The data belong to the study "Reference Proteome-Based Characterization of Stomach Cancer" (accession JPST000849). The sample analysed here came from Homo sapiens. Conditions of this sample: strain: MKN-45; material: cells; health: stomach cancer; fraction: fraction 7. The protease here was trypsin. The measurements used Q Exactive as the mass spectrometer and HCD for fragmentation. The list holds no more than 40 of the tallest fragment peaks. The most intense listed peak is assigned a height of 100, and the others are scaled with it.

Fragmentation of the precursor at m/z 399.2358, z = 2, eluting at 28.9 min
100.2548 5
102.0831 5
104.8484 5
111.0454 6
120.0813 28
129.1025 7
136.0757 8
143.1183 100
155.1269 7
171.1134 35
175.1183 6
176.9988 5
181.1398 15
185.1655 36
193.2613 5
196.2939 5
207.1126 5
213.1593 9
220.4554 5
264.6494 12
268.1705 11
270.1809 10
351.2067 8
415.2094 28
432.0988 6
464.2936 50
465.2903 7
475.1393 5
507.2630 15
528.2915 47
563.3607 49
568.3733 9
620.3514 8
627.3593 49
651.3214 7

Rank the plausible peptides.
GLVLM(ox)SR(+6)
Probability: 0.99

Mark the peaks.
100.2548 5 unknown
102.0831 5 unknown
104.8484 5 unknown
111.0454 6 unknown
120.0813 28 unknown
129.1025 7 unknown
136.0757 8 unknown
143.1183 100 a2
155.1269 7 unknown
171.1134 35 b2
175.1183 6 unknown
176.9988 5 unknown
181.1398 15 y1
185.1655 36 int(LV-CO)
193.2613 5 unknown
196.2939 5 unknown
207.1126 5 unknown
213.1593 9 int(LV)
220.4554 5 unknown
264.6494 12 y4 2+
268.1705 11 y2
270.1809 10 b3
351.2067 8 y3-CH4SO
415.2094 28 y3
432.0988 6 unknown
464.2936 50 y4-CH4SO
465.2903 7 unknown
475.1393 5 unknown
507.2630 15 unknown
528.2915 47 y4
563.3607 49 y5-CH4SO
568.3733 9 unknown
620.3514 8 unknown
627.3593 49 y5
651.3214 7 unknown